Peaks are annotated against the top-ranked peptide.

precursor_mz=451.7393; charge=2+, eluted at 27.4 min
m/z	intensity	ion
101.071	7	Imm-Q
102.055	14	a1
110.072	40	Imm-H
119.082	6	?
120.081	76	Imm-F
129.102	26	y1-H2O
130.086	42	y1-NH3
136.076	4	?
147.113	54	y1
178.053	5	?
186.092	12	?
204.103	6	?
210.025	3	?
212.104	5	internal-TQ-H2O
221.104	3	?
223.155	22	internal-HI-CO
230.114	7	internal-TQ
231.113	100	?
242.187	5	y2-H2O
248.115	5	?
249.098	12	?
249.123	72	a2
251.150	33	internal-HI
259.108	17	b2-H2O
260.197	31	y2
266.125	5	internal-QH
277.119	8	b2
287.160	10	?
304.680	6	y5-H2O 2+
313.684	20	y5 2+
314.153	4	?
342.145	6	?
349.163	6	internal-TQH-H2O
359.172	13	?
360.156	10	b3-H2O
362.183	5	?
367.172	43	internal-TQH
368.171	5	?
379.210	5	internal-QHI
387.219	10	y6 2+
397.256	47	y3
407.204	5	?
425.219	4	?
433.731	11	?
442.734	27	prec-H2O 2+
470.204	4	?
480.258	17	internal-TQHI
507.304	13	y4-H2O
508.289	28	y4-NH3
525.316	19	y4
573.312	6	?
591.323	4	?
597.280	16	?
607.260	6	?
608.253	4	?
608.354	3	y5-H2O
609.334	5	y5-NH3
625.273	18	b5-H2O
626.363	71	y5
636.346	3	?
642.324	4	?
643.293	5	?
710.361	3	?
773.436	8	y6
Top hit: EFTQHIK
Confidence: 99%
Formula: C41H63N11O12; Precursor error: -1.9 ppm; Intensity explained: 75%; Backbone bonds with an ion: 6 of 6; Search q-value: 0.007; Order not fixed by the main ion series: none

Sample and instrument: Peptides were produced with trypsin as the protease. Spectra were acquired by HCD fragmentation; the instrument was Q Exactive.